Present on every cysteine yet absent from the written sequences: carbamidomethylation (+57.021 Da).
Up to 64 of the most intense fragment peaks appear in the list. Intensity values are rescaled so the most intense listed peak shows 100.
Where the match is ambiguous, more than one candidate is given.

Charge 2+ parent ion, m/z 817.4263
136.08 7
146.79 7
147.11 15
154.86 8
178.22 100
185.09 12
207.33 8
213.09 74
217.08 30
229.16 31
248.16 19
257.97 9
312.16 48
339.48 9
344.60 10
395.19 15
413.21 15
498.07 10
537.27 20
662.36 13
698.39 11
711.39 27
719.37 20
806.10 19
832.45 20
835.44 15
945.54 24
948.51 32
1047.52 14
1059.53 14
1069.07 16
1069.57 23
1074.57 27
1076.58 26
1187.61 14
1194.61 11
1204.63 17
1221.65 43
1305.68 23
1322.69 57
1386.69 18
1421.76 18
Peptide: PDVTFELLREGETK - 99%
Modified residues: none | Formula: C72H116N18O25 | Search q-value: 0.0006 | Peptide ends: one end was not made by the enzyme | Order taken from the database: P1-D2, R9-E12
Ion assignments: 147.11 y1 | 185.09 a2 | 213.09 b2 | 248.16 y2 | 312.16 b3 | 395.19 b4-H2O | 413.21 b4 | 711.39 y12 2+ | 719.37 y6 | 832.45 y7 | 945.54 y8 | 1074.57 y9 | 1204.63 y10-NH3 | 1221.65 y10 | 1305.68 y11-NH3 | 1322.69 y11 | 1386.69 b12 | 1421.76 y12

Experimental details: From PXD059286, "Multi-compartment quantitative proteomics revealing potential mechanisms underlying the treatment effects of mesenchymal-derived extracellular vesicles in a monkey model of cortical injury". Sample from Macaca mulatta. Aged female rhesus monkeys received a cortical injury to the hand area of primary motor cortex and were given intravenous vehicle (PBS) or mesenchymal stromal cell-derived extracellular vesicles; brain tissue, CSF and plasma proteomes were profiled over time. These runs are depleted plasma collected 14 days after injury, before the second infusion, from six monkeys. Conditions of this sample: material: depleted plasma; health: cortical injury of primary motor cortex; time: 14 days after injury (before second infusion). The digest was prepared with trypsin. MS instrument: Orbitrap Fusion Lumos | fragmentation: HCD.